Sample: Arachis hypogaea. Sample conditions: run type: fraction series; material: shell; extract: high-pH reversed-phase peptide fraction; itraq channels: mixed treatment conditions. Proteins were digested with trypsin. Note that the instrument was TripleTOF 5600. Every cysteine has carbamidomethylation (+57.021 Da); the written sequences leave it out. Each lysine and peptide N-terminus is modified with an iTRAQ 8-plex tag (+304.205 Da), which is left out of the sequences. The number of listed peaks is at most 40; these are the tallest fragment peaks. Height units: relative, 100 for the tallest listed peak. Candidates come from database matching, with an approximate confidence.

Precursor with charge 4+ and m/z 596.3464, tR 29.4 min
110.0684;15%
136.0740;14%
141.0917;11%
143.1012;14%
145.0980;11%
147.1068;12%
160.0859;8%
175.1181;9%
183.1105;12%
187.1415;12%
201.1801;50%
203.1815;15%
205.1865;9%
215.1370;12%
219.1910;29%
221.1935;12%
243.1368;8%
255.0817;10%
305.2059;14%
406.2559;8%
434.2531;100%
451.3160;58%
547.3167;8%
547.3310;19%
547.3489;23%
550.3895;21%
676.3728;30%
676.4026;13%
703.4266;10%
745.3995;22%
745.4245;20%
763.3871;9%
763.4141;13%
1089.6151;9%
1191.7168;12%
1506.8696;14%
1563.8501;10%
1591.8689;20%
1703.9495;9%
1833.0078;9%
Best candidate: ELESLTLDRETIQVK
Match probability: 99%
Other contenders: -
PTMs: only the fixed ones
Molecular formula: C90[13C]14H180N26[15N]2O34
Share of listed intensity explained: 51%
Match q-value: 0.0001
Stretches of unproven order: L7-T11, I12-Q13
Ion assignments:
110.0684;15% <none>
136.0740;14% <none>
141.0917;11% <none>
143.1012;14% <none>
145.0980;11% <none>
147.1068;12% <none>
160.0859;8% <none>
175.1181;9% <none>
183.1105;12% <none>
187.1415;12% <none>
201.1801;50% <none>
203.1815;15% <none>
205.1865;9% <none>
215.1370;12% <LT internal>
219.1910;29% <none>
221.1935;12% <none>
243.1368;8% <none>
255.0817;10% <none>
305.2059;14% <none>
406.2559;8% <a1>
434.2531;100% <b1>
451.3160;58% <y1>
547.3167;8% <none>
547.3310;19% <b2>
547.3489;23% <none>
550.3895;21% <y2>
676.3728;30% <b3>
676.4026;13% <none>
703.4266;10% <y9++>
745.3995;22% <b4-H2O>
745.4245;20% <y10-NH3++>
763.3871;9% <none>
763.4141;13% <b4>
1089.6151;9% <none>
1191.7168;12% <none>
1506.8696;14% <y10>
1563.8501;10% <a11>
1591.8689;20% <b11>
1703.9495;9% <none>
1833.0078;9% <b13>